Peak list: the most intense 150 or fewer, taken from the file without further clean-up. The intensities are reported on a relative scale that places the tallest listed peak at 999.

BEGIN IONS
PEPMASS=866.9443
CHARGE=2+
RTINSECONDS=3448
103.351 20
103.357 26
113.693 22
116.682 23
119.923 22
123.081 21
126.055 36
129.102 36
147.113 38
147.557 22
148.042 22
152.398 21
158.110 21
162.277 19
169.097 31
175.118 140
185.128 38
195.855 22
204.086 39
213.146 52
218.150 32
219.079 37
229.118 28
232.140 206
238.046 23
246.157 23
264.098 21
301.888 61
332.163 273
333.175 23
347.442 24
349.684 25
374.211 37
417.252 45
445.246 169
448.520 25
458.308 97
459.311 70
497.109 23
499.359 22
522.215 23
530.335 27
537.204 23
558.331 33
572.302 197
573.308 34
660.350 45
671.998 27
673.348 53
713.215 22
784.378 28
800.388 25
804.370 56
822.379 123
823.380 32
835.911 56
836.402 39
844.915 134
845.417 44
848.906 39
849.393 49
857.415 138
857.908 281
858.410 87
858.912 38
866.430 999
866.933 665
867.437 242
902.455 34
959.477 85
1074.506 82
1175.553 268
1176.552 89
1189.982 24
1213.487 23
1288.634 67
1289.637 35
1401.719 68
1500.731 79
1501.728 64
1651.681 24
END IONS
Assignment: IAM(+15.99)LITDGTQTPAADAK (confident)
Modified residues: oxidation on M3
Theoretical neutral mass: 1731.8713 Da
Mass error: +1.6 ppm
Matched intensity: 28%
Cleavages seen: 12 of 16
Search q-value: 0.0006
From protein: Collagen alpha-1(XII) chain (Col12a1, A0A2B4REI0)
Protein positions: 124-140
Order not shown by the fragments: I1-A2, T9-Q10, P12-A14
Ion assignments: 332.163 (b3), 1175.553 (y12), 572.302 (y6), 445.246 (b4), 1176.552 (y12 iso1), 959.477 (y10), 1074.506 (y11), 1401.719 (y14), 1288.634 (y13), 673.348 (y7), 417.252 (a4), 185.128 (b2), 147.113 (y1), 374.211 (internal M(+15.99)LI), 129.102 (y1-H2O), 1289.637 (y13 iso1), 573.308 (y6 iso1), 902.455 (y9), 558.331 (b5), 218.150 (y2), 784.378 (y8-NH3), 530.335 (a5), 333.175 (y3)

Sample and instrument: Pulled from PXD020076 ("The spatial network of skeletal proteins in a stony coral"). Derived from Stylophora pistillata. Sample conditions: material: skeleton (cleaned skeletal powder); treatment: BS3 cross-linking; extract: EDTA-insoluble skeletal organic matrix. Cleaved with trypsin. The instrument used was Q Exactive HF.